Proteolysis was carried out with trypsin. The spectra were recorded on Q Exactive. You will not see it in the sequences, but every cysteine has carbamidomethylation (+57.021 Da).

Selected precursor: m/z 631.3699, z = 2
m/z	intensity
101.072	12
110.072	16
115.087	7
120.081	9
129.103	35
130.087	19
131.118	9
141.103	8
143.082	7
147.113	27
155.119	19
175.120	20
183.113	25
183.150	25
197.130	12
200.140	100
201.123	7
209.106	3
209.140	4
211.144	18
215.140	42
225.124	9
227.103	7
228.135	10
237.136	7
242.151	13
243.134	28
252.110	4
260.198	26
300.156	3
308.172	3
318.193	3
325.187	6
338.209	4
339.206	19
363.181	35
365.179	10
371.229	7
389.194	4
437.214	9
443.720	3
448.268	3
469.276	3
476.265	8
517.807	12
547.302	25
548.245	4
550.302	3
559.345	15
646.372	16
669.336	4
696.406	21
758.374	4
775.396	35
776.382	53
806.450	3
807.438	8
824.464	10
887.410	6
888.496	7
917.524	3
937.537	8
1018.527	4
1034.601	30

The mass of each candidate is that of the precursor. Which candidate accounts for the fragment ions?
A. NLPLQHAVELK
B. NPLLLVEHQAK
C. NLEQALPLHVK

It is A, NLPLQHAVELK.

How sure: 0.99
Ion assignments: a2 = 200.140; y1-H2O = 129.103; y9 = 1034.601; y1 = 147.113; y2 = 260.198; PLQHA internal = 547.302; y6 = 696.406; PLQ internal = 339.206; y1-NH3 = 130.087; PLQHAV internal = 646.372; H immonium = 110.072; y5 = 559.345; y9 2+ = 517.807; Q immonium = 101.072; b2 = 228.135; y7 = 824.464; HAVE internal = 437.214; PLQH internal = 476.265; y7-NH3 = 807.438; y3-H2O = 371.229; b3 = 325.187; AVE internal = 300.156; HAV internal = 308.172; y8 2+ = 469.276; y7-H2O = 806.450